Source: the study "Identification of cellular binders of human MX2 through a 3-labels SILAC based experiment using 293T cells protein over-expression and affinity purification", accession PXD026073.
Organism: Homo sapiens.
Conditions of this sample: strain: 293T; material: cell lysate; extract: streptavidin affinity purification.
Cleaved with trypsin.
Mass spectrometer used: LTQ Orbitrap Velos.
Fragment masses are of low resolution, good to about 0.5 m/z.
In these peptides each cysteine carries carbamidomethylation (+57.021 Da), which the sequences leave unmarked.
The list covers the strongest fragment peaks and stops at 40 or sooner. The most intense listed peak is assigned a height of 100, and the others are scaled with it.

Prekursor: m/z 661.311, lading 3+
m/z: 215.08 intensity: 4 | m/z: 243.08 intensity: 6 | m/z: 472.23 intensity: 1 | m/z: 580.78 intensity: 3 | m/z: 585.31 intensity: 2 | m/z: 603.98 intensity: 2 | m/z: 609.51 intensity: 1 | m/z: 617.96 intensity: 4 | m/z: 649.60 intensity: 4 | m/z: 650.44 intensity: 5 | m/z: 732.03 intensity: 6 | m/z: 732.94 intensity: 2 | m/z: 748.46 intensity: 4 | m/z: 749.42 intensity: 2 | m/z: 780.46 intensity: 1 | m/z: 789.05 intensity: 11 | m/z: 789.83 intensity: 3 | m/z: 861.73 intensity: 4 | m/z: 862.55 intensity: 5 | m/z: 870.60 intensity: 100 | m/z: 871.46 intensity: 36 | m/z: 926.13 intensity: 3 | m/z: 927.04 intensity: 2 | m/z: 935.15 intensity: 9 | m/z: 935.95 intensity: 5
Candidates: {"LEYNYNSHNVYIMADK[+8.0142]": "99%"}
Modifications: a heavy SILAC label on K16; Elemental formula: C82[13C]6H128N20[15N]2O28S; Calculated mass: 1980.9131 Da; Intensity explained: 69%; Backbone bonds with an ion: 8 of 15; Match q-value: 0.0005; Organism: Aequorea victoria; Neutral mass: 1980.911 Da; Residues the ladder does not order: N6-V10, M13-K16
Annotated peaks: 870.60 = y14++, 789.05 = y13++, 935.15 = y15++, 732.03 = y12++, 243.08 = b2, 650.44 = y11++, 748.46 = y6, 215.08 = a2, 580.78 = y14+++, 926.13 = y15-H2O++, 749.42 = y6 13C, 585.31 = y5, 472.23 = y4